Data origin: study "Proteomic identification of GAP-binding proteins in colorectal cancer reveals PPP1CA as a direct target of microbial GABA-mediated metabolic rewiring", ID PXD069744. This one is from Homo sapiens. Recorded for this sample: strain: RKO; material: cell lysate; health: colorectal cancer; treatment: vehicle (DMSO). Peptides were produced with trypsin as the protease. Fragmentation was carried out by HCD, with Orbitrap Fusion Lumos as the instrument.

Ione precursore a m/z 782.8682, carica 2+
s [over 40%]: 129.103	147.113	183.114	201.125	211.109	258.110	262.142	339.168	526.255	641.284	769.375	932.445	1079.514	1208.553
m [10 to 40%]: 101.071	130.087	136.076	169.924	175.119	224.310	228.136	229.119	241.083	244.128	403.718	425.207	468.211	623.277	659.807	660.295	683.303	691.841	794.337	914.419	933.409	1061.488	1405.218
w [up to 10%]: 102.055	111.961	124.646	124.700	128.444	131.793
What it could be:
#1 EVQEFYKDTYN[+0.9840]K | 99%
Modified residues: deamidation on N11; Formula: C71H101N15O25; Theoretical neutral mass: 1563.7093 Da; Precursor mass error: +8.0 ppm
Interpreted peaks: 101.07 [immonium Q], 102.06 [a(1)], 129.10 [y(1)-H2O], 130.09 [y(1)-NH3], 136.08 [immonium Y], 147.11 [y(1)], 201.13 [a(2)], 211.11 [b(2)-H2O], 228.14 [int(VQ)], 229.12 [b(2)], 258.11 [int(QE)], 262.14 [y(2)], 339.17 [b(3)-H2O], 425.21 [y(3)], 468.21 [b(4)-H2O], 526.26 [y(4)], 623.28 [y(5)-H2O], 641.28 [y(5)], 659.81 [y(10)-H2O²⁺], 660.30 [y(10)-NH3²⁺], 769.38 [y(6)], 932.45 [y(7)], 1079.51 [y(8)], 1208.55 [y(9)]